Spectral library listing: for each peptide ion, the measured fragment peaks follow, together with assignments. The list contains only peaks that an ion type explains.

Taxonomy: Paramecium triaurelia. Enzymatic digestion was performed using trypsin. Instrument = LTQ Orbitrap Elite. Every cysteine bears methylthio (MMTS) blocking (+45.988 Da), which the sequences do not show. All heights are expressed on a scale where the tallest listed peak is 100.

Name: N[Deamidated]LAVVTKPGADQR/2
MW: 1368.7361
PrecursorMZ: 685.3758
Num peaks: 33
175.1186 2 y1
201.1230 11 a2
229.1198 21 b2
230.1522 8 internal TK
270.1806 3 internal AVV
300.1563 71 b3
303.1770 61 y2
329.2180 6 internal VTK
371.2284 16 a4
381.2119 2 b4-H2O
386.2085 3 y7++
399.2233 45 b4
436.7327 5 y8++
470.2974 9 a5
486.2672 13 y9++
498.2917 20 b5
535.8016 20 y10++
546.2634 4 y5
571.3197 25 y11++
581.3284 4 b6-H2O
599.3397 10 b6
626.2862 2 y6-NH3
627.8624 13 y12++
643.3157 100 y6
676.3674 12 precursor-H2O++
727.4352 3 b7
771.4111 24 y7
855.4337 2 y8-NH3
872.4587 75 y8
971.5274 68 y9
1067.5737 22 b11
1070.5973 13 y10
1141.6320 7 y11
Confidence: 0.99